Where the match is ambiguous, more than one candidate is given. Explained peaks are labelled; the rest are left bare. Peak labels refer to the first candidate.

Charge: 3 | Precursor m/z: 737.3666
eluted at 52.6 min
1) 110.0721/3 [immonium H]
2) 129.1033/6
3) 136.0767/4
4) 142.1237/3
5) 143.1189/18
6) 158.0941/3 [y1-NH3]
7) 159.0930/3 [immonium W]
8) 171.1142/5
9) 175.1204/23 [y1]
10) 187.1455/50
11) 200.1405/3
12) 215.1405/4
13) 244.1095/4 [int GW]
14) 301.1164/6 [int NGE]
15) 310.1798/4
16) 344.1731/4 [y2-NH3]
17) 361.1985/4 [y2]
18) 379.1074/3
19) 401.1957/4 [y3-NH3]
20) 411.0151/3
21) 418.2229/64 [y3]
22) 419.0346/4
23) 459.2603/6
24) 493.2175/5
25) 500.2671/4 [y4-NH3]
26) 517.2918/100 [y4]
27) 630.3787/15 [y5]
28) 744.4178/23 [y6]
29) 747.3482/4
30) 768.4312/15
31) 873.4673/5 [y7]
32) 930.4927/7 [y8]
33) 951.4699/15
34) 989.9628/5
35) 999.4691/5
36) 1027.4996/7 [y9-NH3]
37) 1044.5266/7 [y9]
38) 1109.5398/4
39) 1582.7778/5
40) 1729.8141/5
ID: (ac)-IC(cam)VGDHIESINGENIVGWR - 0.99
Modifications: acetylation on the N-terminus and carbamidomethylation on C2
Explained intensity: 62%
Bond coverage: 9 of 18
Protein match: PDZ domain-containing protein GIPC2 (GIPC2, Q8TF65)
Protein positions: 156-174
Neutral mass: 2209.078 Da

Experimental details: The sample was obtained from Homo sapiens. The fragments were produced by HCD.